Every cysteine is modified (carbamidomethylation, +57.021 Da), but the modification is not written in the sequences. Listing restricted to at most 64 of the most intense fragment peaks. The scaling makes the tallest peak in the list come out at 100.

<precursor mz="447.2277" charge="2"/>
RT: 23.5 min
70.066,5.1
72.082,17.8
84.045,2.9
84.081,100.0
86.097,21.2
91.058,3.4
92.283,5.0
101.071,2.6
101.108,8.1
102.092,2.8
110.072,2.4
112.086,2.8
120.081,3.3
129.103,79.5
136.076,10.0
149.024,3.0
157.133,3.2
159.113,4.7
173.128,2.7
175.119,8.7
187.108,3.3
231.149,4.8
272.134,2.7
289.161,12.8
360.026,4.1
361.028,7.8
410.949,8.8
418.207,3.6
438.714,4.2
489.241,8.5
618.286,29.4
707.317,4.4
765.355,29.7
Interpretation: KFEAENR
Confidence: 0.99
Competing matches: none in contention
Modified residues: none
Elemental formula: C38H60N12O13
Intensity explained: 52%
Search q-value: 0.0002
Precursor neutral mass: 892.441 Da
Order taken from the database: none
Peak labels: {"Imm-E-H2O": 84.05, "Imm-K-NH3": 84.08, "a1": 101.11, "Imm-R-NH3": 112.09, "Imm-F": 120.08, "y1": 175.12, "y2-NH3": 272.13, "y2": 289.16, "y3": 418.21, "parent-NH3 2+": 438.71, "y4": 489.24, "y5": 618.29, "y6": 765.36}

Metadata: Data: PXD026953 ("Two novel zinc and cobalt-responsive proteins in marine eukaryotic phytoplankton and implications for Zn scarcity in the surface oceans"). Recorded for this sample: organism: Thalassiosira pseudonana; strain: CCMP1335; material: whole cells; treatment: zinc added (no cobalt); time: log phase; medium: EDTA-buffered trace metal seawater medium. Protein digestion was performed with trypsin. Spectra were acquired on Q Exactive.